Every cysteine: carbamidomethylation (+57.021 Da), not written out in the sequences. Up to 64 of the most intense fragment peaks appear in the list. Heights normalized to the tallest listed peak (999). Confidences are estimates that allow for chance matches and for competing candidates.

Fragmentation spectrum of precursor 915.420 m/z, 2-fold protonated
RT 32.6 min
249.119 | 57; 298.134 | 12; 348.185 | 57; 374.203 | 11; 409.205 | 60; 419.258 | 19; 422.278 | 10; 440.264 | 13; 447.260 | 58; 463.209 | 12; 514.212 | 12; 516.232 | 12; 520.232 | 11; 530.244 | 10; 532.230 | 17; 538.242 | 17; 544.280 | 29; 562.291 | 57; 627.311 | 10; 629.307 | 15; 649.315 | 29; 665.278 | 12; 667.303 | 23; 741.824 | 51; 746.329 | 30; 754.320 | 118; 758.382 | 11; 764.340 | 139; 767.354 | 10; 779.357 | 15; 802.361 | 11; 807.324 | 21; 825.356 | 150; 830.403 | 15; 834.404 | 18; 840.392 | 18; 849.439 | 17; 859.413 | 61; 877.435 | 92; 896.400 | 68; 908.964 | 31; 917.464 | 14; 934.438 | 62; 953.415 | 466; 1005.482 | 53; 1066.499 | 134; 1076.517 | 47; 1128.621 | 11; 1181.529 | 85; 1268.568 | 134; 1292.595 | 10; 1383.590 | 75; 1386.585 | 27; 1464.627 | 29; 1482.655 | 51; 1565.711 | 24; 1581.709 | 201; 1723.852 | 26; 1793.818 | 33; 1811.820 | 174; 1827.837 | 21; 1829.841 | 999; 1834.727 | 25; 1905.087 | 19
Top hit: TFVVDSDIGAASEEFDK
Certainty: secure, 99%
Elemental formula: C80H120N18O31
Backbone bonds with an ion: 13 of 16
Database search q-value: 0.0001
Observed mass: 1828.825 Da
Order not fixed by the main ion series: T1-F2, F15-K17
Labelled peaks:
mz,ion
249.119,b2
348.185,b3
409.205,y3
447.260,b4
520.232,y4-18
538.242,y4
544.280,b5-18
562.291,b5
649.315,b6
667.303,y5
741.824,y14(2+)
746.329,b7-18
754.320,y6
764.340,b7
825.356,y7
859.413,b8-18
877.435,b8
896.400,y8
934.438,b9
953.415,y9
1005.482,b10
1066.499,y10
1076.517,b11
1181.529,y11
1268.568,y12
1292.595,b13
1383.590,y13
1464.627,y14-18
1482.655,y14
1581.709,y15
1829.841,precursor

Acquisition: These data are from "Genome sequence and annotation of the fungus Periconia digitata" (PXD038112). Organism: Periconia digitata. Recorded for this sample: strain: Y3 (CNCM I-4278); material: mycelium. Enzymatic digestion was performed using trypsin. The instrument in this experiment was timsTOF Pro.